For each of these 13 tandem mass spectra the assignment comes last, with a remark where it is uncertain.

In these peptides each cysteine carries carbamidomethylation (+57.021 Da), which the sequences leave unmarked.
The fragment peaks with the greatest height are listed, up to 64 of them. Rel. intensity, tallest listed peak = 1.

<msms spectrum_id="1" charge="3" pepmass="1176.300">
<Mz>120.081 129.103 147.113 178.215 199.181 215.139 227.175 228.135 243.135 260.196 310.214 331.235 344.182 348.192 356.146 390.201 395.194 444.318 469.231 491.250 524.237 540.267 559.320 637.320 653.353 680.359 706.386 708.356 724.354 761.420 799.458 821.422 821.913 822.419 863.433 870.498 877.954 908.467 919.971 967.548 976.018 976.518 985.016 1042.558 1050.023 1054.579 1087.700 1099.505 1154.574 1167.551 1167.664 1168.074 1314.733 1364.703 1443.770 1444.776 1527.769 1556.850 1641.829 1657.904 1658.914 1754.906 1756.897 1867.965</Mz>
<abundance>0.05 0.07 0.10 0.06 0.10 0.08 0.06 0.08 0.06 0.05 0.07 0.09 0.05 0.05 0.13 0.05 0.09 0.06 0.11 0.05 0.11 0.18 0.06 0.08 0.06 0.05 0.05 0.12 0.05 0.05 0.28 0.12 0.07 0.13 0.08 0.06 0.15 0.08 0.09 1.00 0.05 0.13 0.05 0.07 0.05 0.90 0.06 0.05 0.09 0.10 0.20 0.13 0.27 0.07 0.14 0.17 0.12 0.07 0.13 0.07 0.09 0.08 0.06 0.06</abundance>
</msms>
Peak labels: none
Peptide candidates: unassigned
Measured neutral mass: 3525.878 Da

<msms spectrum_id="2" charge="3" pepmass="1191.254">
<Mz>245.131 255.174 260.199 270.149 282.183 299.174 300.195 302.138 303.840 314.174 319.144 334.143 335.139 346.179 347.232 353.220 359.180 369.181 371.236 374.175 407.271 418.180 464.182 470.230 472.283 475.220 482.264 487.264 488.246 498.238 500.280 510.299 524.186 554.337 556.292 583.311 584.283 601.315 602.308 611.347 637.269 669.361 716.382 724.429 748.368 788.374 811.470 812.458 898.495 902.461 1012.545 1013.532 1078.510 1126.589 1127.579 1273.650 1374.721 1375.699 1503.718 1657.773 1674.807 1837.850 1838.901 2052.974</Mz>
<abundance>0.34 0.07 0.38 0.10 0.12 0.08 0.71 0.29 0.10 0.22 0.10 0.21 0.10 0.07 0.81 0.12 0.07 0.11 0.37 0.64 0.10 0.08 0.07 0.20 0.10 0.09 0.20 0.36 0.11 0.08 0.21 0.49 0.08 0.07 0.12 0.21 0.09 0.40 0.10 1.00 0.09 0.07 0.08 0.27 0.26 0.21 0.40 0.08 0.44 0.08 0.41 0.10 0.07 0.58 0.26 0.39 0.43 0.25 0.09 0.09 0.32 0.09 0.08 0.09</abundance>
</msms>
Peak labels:
- 260.20: y2 +LK
- 347.23: y3 +S
- 510.30: y4 +Y
- 611.35: y5 +T
- 724.43: y6 +I
- 811.47: y7 +S
- 898.50: y8 +S
- 1012.55: y9 +N
- 1126.59: y10 +N
- 1273.65: y11 +F
- 1374.72: y12 +T
- 1503.72: y13 +E
- 1674.81: y15 +GN
- 1837.85: y16 +Y
- 2052.97: y19 +SGA
- 300.20: b3 +SVI
- 371.24: b4 +A
- 500.28: b5 +E
- 601.32: b6 +T
- 1657.77: y15-NH3
- 282.18: b3-H2O
- 353.22: b4-H2O
- 482.26: b5-H2O
- 583.31: b6-H2O
- 472.28: a5
- 245.13: int. PF
- 302.14: int. AET
- 314.17: int. IAE
- 319.14: int. NFG
- 335.14: int. YGN
- 346.18: int. TPF
- 374.18: int. PFE
- 464.18: int. YGNE
- 475.22: int. ETPF
- 487.26: int. PFEL
- 748.37: int. PFELNF
- 602.31: b6 isotope
- 1013.53: y9 isotope
- 1127.58: y10 isotope
Peptide candidates: {"SVIAETPFELNFGLSGAYGNETFNNSSITYSLK as its M+1 isotope": "55%", "SVIAETPFELN[Deamidated]FGLSGAYGNETFNNSSITYSLK": "35%"}
Measured neutral mass: 3570.740 Da (M+1 peak)

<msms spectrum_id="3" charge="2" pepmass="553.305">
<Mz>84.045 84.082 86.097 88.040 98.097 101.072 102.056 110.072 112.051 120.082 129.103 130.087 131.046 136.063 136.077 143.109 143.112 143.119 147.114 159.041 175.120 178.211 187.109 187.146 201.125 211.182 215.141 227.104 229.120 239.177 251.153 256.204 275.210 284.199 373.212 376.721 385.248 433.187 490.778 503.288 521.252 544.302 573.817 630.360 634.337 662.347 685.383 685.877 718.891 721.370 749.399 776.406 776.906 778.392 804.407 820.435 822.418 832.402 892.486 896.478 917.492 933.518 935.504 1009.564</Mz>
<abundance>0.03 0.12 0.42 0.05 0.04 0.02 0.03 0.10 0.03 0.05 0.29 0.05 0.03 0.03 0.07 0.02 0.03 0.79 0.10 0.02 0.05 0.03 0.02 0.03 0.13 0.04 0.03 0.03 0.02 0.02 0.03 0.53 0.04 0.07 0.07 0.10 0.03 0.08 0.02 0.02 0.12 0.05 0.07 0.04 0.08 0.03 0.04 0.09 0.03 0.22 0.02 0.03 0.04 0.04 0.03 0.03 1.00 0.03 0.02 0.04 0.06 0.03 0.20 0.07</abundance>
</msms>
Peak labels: none
Peptide candidates: unassigned
Measured neutral mass: 1104.595 Da

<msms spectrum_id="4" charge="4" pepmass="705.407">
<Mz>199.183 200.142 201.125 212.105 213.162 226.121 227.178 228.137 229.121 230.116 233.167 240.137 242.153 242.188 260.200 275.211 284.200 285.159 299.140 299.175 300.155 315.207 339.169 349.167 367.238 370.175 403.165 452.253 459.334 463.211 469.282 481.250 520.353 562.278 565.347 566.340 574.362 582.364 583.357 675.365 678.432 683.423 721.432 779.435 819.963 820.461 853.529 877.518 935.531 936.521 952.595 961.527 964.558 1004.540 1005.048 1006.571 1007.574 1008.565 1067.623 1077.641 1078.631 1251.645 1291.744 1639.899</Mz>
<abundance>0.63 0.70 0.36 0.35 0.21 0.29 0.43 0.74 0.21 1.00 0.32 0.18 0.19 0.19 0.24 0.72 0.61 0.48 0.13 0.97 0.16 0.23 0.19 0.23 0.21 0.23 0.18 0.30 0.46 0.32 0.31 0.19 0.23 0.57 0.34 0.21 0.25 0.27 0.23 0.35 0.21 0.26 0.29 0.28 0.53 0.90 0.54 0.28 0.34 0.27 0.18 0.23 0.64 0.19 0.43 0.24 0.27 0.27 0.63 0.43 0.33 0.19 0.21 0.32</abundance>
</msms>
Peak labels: none
Peptide candidates: no reliable match
Measured neutral mass: 2817.599 Da

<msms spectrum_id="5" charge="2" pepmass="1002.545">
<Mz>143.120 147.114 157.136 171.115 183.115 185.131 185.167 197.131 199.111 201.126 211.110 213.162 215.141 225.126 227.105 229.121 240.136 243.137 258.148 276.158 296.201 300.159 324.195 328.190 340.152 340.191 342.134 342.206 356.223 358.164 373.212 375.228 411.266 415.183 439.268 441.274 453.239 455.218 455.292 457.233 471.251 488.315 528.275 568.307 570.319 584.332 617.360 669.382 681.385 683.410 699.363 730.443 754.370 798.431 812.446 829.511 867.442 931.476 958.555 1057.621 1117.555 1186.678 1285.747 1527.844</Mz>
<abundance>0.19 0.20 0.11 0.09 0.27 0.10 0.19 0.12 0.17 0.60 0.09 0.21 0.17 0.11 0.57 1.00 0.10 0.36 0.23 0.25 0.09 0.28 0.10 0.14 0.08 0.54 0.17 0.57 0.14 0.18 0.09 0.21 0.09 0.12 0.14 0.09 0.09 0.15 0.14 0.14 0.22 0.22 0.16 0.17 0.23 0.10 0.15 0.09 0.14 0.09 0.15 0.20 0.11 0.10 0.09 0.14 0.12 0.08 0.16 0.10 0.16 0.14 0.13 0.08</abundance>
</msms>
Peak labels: none
Peptide candidates: unidentified
Measured neutral mass: 2003.075 Da

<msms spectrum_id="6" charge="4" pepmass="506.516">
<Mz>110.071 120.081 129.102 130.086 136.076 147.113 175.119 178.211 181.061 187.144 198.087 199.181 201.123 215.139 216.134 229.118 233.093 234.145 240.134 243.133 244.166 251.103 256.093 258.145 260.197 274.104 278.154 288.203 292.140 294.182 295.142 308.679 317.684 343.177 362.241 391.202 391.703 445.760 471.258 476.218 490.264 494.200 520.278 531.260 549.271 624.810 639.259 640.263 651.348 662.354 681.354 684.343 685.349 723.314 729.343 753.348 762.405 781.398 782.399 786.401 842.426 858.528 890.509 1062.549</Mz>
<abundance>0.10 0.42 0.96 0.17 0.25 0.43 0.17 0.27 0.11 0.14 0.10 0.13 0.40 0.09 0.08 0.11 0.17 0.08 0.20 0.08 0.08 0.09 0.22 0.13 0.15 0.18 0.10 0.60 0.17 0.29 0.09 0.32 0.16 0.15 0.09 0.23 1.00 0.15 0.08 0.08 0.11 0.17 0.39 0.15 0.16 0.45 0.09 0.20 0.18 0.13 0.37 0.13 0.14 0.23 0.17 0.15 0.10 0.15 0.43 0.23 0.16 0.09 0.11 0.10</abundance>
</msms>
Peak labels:
- 147.11: y1 +K
- 294.18: y2 +F
- 520.28: y4 +PE
- 762.41: y6 +EI
- 1062.55: y9 +DGK
- 624.81: y11++ +GE
- 681.35: y12++ +L
- 549.27: b5
- 662.35: b6 +I
- 129.10: y1-H2O
- 130.09: y1-NH3
- 531.26: b5-H2O
- 120.08: immonium F
Peptide candidates: {"TKAM[Oxidation]TILGEDGKEIPEFK": "99%"}
Molecular formula: C89H147N21O30S; Measured neutral mass: 2022.035 Da

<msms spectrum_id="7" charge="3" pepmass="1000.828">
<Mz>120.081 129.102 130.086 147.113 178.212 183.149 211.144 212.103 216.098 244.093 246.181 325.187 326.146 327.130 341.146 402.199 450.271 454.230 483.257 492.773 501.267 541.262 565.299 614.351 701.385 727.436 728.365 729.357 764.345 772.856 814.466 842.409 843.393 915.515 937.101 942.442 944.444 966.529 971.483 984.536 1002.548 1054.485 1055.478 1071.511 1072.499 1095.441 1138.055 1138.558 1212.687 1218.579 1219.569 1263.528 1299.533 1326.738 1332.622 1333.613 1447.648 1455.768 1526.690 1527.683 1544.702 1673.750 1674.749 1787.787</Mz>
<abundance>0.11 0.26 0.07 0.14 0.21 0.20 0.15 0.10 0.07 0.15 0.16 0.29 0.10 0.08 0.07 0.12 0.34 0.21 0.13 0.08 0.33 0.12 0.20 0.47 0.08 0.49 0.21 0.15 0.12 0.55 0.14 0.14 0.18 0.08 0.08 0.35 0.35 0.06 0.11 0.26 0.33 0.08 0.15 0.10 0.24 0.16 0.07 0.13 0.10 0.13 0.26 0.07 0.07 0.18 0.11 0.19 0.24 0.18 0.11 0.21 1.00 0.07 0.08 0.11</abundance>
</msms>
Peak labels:
- 147.11: y1 +K
- 246.18: y2 +V
- 450.27: y4 +GF
- 565.30: y5 +D
- 728.37: y6 +Y
- 843.39: y7 +N[Deamidated]
- 944.44: y8 +T
- 1072.50: y9 +Q
- 1219.57: y10 +F
- 1333.61: y11 +N
- 1447.65: y12 +N
- 1544.70: y13 +P
- 772.86: y13++
- 1673.75: y14 +E
- 1787.79: y15 +N
- 402.20: b4
- 501.27: b5 +V
- 614.35: b6 +I
- 727.44: b7 +I
- 814.47: b8 +S
- 915.52: b9 +T
- 1002.55: b10 +S
- 1212.69: b12 +PI
- 1326.74: b13 +N
- 1455.77: b14 +E
- 129.10: y1-H2O
- 130.09: y1-NH3
- 1054.49: y9-H2O
- 1055.48: y9-NH3
- 1526.69: y13-H2O
- 1527.68: y13-NH3
- 764.35: y13-NH3++
- 483.26: b5-H2O
- 984.54: b10-H2O
- 492.77: b10-H2O++
- 183.15: int. PI-CO
- 211.14: int. PI
- 212.10: int. PN
- 216.10: int. NE-CO
- 244.09: int. NE
- 325.19: int. PIN
- 326.15: int. PNN
- 341.15: int. NEP
- 454.23: int. PINE
- 120.08: immonium F
- 729.36: y6 isotope
- 1674.75: y14 isotope
Peptide candidates: {"TGDKVIISTSPINEPNNFQTN[Deamidated]YDGFVK as its M+1 isotope": "98%"}
Molecular formula: C133H203N33O46; Measured neutral mass: 2999.462 Da (M+1 peak)

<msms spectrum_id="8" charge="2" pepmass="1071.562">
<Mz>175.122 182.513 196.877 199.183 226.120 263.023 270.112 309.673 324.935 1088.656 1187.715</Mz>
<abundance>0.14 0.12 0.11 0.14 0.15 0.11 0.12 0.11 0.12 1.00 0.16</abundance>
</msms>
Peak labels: none
Peptide candidates: unknown
Measured neutral mass: 2141.109 Da

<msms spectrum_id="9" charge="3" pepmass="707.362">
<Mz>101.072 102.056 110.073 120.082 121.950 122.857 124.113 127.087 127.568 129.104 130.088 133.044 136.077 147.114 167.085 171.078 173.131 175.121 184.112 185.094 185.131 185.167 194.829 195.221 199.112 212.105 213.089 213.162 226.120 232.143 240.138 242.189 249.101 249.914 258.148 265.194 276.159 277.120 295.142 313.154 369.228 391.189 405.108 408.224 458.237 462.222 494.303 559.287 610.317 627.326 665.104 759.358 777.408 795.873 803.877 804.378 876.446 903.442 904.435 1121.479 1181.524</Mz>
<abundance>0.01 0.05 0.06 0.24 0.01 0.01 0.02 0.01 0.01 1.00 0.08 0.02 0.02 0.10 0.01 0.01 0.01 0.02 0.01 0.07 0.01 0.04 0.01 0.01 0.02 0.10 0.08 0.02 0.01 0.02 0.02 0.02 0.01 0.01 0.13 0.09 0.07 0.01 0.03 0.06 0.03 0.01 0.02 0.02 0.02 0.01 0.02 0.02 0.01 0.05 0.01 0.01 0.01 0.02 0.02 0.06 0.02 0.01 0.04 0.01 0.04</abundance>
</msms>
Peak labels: none
Peptide candidates: unknown
Measured neutral mass: 2119.064 Da

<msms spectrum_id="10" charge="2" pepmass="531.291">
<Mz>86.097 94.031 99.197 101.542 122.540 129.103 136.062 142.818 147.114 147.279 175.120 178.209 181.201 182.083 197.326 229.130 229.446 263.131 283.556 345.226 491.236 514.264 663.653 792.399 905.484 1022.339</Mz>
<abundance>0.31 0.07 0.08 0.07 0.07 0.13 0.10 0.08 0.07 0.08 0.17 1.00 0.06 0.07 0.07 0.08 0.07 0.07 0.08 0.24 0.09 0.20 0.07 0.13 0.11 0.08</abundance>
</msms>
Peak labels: none
Peptide candidates: no reliable match
Measured neutral mass: 1060.567 Da

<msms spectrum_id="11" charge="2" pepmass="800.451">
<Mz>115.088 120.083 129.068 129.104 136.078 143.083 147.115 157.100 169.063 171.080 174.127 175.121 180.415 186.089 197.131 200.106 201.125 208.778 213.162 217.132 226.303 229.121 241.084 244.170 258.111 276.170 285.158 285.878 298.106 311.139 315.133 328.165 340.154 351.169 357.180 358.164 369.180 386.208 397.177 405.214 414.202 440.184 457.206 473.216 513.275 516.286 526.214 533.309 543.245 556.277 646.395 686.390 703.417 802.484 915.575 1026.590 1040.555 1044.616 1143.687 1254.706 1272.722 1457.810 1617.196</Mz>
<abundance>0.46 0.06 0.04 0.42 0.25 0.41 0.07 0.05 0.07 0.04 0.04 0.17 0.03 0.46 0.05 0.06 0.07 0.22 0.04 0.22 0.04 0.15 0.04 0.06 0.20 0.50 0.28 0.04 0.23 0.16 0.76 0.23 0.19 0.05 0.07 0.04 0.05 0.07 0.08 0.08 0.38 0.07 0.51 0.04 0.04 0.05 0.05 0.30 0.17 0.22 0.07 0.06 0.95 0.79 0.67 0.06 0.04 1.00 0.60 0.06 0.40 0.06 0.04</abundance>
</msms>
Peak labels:
- 175.12: y1 +R
- 276.17: y2 +T
- 405.21: y3 +E
- 533.31: y4 +K
- 646.40: y5 +I
- 703.42: y6 +G
- 802.48: y7 +V
- 915.58: y8 +I
- 1044.62: y9 +E
- 1143.69: y10 +V
- 1272.72: y11 +E
- 516.29: y4-NH3
- 686.39: y6-NH3
- 129.10: int. VG-CO
- 157.10: int. VG
- 201.13: int. EV-CO
- 213.16: int. IV
- 229.12: int. EV
- 340.15: int. Q[Deamidated]EV-H2O
- 358.16: int. Q[Deamidated]EV
Peptide candidates: {"[Acetyl]-VGQ[Deamidated]EVEIVGIKETR": "85%"}
Molecular formula: C69H118N18O25; Measured neutral mass: 1598.887 Da

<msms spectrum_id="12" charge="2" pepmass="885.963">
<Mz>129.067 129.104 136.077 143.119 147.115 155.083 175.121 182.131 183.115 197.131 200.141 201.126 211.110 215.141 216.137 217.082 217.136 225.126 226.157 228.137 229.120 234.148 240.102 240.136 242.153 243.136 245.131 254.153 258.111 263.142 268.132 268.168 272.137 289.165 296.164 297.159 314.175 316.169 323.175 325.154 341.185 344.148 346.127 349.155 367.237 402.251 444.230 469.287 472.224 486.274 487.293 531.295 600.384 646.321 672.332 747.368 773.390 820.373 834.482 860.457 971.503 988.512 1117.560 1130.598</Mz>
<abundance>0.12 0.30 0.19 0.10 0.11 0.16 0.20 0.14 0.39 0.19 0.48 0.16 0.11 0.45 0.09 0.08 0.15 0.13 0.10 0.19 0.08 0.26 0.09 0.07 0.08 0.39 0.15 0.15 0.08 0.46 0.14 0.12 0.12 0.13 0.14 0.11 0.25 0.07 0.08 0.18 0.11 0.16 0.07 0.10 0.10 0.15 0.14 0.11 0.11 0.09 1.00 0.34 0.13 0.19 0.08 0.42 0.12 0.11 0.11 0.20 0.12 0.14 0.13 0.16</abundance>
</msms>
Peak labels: none
Peptide candidates: none found
Measured neutral mass: 1769.911 Da

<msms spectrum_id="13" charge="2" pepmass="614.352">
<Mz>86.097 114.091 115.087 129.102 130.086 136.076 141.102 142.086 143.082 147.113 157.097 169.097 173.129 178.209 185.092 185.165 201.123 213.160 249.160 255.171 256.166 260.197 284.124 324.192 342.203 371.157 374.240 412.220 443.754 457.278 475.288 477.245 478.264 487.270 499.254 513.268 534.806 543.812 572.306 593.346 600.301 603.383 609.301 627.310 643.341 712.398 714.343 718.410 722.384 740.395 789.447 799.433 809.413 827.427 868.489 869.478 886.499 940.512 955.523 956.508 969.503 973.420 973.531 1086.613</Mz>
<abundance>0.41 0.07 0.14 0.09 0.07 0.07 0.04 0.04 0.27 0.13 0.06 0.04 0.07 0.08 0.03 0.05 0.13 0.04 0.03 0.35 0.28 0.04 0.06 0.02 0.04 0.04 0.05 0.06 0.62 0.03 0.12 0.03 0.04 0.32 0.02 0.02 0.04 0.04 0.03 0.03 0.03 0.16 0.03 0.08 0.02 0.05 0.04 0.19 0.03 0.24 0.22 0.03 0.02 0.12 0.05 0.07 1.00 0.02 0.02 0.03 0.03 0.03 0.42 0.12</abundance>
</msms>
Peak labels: none
Peptide candidates: unidentified
Measured neutral mass: 1226.689 Da

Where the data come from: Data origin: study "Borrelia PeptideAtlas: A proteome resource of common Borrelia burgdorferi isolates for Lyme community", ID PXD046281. Organism(s): Borreliella burgdorferi.